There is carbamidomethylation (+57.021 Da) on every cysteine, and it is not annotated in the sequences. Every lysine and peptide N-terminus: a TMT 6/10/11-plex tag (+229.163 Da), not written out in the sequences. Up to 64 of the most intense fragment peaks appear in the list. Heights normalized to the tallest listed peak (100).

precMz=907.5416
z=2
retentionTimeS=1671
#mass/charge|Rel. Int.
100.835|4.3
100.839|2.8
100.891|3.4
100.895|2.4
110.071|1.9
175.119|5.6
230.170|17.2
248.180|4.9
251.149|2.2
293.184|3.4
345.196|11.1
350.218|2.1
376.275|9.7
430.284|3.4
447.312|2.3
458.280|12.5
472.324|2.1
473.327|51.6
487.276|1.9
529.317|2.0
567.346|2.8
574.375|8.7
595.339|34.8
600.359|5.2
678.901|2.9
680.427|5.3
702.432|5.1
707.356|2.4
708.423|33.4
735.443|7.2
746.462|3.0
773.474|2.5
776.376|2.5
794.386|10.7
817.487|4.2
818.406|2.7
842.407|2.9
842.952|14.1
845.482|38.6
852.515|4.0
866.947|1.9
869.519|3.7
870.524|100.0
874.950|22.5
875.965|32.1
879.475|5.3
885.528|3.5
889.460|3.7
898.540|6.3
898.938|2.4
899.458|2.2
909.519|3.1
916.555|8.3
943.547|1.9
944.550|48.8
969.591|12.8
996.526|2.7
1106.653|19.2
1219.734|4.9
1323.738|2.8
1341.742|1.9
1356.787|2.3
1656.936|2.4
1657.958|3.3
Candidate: DIHIHVPAGATPK - secure
Mods: only the fixed ones; Formula: C77[13C]8H138N20[15N]2O21; Intensity explained: 74%; Source protein: Lon protease (lon, A0A6P1ZFG2); Location: 694-706; Order taken from the database: G9-A10
Peak annotations: y1 = 376.275, y2 = 473.327, y3 = 574.375, y5 = 702.432, y6 = 773.474, y7 = 870.524, y8 = 969.591, y9 = 1106.653, y10 = 1219.734, y11 = 1356.787, y11++ = 678.901, y12++ = 735.443, b1 = 345.196, b2 = 458.280, b3 = 595.339, b4 = 708.423, b5 = 845.482, b6 = 944.550, b11 = 1341.742, y7-H2O = 852.515, b11-H2O = 1323.738, a2 = 430.284, a3 = 567.346, a4 = 680.427, a5 = 817.487, a6 = 916.555, precursor-H2O++ = 898.540, IH internal = 251.149, IHV internal = 350.218, HIHV internal = 487.276, immonium H = 110.071, whole tag = 230.170

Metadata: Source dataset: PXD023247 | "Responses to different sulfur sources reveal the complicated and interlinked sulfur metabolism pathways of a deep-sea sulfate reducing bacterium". The specimen is from Oceanidesulfovibrio marinus. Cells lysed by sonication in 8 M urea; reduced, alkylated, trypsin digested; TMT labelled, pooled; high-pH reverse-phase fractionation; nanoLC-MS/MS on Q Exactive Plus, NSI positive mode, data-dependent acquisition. The sample: run type: fraction series; strain: CS1; material: cells. Digested with trypsin. Instrument: Q Exactive Plus (fragmentation by HCD).